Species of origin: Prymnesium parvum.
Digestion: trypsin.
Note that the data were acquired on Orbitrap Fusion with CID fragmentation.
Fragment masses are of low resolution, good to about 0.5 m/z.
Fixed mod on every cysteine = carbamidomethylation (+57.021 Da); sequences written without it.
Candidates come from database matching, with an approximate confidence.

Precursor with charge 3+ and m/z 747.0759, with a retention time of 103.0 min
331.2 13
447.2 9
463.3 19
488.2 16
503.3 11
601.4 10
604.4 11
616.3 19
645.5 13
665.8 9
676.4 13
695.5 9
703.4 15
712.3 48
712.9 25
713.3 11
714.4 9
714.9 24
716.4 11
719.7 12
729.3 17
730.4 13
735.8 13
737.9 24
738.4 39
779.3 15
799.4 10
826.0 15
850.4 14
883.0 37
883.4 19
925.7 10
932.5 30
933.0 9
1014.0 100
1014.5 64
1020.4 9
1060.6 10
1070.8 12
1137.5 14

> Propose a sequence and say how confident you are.
VLYVNNIPHEPLAYLQTVR, near certain

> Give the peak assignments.
a4 = 447.2; y4 = 503.3; y5 = 616.3; y17^3 = 676.4; b12^2 = 695.5; b6 = 703.4; y12^2 = 712.3; y6 = 779.3; b7-NH3 = 799.4; y14^2 = 826.0; y7 = 850.4; y15^2 = 883.0; y16^2 = 932.5; y17^2 = 1014.0; y9 = 1060.6; y18^2 = 1070.8

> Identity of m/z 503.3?
mz=503.3; ion=y4; description=the last 4 residues (QTVR), charge 1+

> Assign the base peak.
Peak at m/z 1014.0, assigned y17^2: the last 17 residues (YVNNIPHEPLAYLQTVR), charge 2+.

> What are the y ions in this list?
y4, y5, y6, y7, y9, y12, y14, y15, y16, y17 and y18.

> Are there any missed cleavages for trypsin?
None present.